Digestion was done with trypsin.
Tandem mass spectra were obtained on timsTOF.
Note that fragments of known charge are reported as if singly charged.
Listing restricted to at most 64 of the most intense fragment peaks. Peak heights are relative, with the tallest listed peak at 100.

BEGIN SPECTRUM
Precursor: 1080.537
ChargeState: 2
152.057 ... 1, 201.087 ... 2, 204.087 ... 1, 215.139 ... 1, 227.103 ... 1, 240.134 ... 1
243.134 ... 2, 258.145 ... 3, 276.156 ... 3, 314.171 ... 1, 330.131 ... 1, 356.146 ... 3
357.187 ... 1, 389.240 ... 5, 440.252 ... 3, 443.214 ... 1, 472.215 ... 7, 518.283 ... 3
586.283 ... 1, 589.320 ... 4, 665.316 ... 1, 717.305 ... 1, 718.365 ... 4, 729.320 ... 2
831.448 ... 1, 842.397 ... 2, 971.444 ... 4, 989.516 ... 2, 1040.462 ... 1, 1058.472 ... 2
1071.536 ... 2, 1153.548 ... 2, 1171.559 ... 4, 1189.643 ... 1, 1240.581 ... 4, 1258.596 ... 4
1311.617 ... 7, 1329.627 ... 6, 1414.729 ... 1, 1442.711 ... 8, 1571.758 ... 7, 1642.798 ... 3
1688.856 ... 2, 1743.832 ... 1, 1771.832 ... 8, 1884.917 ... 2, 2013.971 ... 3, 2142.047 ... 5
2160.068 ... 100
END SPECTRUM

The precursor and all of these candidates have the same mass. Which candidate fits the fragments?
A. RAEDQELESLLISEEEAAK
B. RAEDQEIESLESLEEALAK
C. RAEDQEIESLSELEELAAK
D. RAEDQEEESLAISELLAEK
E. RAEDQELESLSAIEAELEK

Choice E, RAEDQELESLSAIEAELEK. Ion types: b and y; matched: 12 for A, 12 for B, 13 for C, 7 for D and 26 for E.

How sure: firm
Fragment ions: 276.156 [y2] | 389.240 [y3] | 518.283 [y4] | 589.320 [y5] | 718.365 [y6] | 831.448 [y7] | 989.516 [y9] | 1189.643 [y11] | 1688.856 [y15] | 357.187 [b3] | 472.215 [b4] | 729.320 [b6] | 842.397 [b7] | 971.444 [b8] | 1058.472 [b9] | 1171.559 [b10] | 586.283 [b10 2+] | 1258.596 [b11] | 1329.627 [b12] | 665.316 [b12 2+] | 1442.711 [b13] | 1571.758 [b14] | 1642.798 [b15] | 1771.832 [b16] | 1884.917 [b17] | 2013.971 [b18] | 258.145 [y2-H2O] | 1414.729 [y13-NH3] | 1040.462 [b9-H2O] | 1153.548 [b10-H2O] | 1240.581 [b11-H2O] | 1311.617 [b12-H2O] | 1743.832 [a16] | 1071.536 [precursor-H2O 2+] | 2160.068 [precursor] | 201.087 [int. AE] | 215.139 [int. EL-CO] | 243.134 [int. EL] | 314.171 [int. AIE] | 330.131 [int. EAE] | 443.214 [int. IEAE]